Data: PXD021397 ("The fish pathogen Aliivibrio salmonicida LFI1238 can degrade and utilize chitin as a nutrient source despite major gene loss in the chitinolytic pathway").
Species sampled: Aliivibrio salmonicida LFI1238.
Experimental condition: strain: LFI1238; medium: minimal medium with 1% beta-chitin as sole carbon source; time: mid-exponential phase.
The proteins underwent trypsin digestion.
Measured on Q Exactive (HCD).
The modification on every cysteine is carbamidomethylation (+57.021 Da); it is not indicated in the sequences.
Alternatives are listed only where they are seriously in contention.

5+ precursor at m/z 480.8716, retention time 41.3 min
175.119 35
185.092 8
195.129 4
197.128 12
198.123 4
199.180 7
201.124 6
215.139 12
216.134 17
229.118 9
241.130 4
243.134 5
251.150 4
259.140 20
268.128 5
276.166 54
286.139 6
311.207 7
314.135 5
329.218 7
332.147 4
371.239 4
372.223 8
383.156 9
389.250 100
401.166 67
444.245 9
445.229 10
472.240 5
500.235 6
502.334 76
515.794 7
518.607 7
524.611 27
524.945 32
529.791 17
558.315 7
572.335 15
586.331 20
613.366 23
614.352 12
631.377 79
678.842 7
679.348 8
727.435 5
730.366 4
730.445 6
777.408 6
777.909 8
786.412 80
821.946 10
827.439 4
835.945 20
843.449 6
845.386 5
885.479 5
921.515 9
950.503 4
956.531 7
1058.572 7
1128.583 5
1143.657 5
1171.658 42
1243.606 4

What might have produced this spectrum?
SKLDGLLGHHIPSTDVVEILTR
Match probability: 99%

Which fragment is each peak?
y1 at 175.12, internal PS at 185.09, y3^2 at 195.13, internal LT-18 at 197.13, b2-18 at 198.12, internal LD-28 at 201.12, internal LT at 215.14, b2 at 216.13, internal LD at 229.12, internal EI at 243.13, internal HI at 251.15, y2-17 at 259.14, y2 at 276.17, internal LDG at 286.14, b3-18 at 311.21, b3 at 329.22, internal GHH at 332.15, y3-18 at 371.24, y3-17 at 372.22, y3 at 389.25, internal PSTD at 401.17, b4 at 444.25, internal LGHH at 445.23, internal PSTDV at 500.24, y4 at 502.33, b15^3 at 524.61, b15^3 isotope at 524.95, b10^2 at 529.79, b11^2 at 586.33, y5-18 at 613.37, b6 at 614.35, y5 at 631.38, b7 at 727.44, y6 at 730.45, b15-18^2 at 777.41, b15-18^2 isotope at 777.91, b15^2 at 786.41, b16-17^2 at 827.44, b16^2 at 835.95, b17^2 at 885.48, b9 at 921.52, b10 at 1058.57, a11 at 1143.66, b11 at 1171.66

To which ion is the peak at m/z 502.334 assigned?
The signal at m/z 502.334 corresponds to y4, namely the last 4 residues (ILTR), charge 1+.

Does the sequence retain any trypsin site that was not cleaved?
Total missed: 1 (after K2).

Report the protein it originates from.
Phenylalanine--tRNA ligase beta subunit (pheT, B6EN07), residues 411 to 432.